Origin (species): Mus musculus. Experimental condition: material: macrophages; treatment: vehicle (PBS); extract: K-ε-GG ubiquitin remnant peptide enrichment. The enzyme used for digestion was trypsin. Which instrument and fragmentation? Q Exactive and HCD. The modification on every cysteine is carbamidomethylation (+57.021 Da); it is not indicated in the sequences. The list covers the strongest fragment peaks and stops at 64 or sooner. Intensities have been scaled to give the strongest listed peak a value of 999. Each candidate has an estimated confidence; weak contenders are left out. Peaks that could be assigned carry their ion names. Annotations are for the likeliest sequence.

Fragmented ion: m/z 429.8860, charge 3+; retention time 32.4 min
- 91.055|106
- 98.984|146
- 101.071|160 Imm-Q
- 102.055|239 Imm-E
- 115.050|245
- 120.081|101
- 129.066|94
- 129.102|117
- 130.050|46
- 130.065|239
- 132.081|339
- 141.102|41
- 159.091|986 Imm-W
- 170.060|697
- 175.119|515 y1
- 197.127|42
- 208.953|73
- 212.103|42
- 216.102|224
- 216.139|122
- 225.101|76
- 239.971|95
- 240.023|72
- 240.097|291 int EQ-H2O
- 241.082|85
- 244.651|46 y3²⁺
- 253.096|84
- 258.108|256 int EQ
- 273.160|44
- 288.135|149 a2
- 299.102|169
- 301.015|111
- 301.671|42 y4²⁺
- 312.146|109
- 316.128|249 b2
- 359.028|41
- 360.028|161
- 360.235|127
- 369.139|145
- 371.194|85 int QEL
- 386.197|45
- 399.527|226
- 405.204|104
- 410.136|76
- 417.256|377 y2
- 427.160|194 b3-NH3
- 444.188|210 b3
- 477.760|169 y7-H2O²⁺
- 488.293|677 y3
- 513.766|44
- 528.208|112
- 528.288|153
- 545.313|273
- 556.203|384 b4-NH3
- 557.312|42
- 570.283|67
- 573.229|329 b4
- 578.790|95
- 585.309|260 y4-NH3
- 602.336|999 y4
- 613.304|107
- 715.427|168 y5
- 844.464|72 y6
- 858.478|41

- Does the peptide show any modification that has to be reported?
  Yes. Modification list: a diglycine remnant of ubiquitin on K8.

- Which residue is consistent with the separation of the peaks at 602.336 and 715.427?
  The spacing of 113.091 matches leucine or isoleucine (L/I), whose residue mass is 113.084.

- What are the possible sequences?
  WEQELNAK(gg)R (99%)

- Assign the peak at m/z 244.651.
  m/z: 244.651 | Ion: y3²⁺ | Description: the last 3 residues (AKR), charge 2+

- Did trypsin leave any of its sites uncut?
  No, none.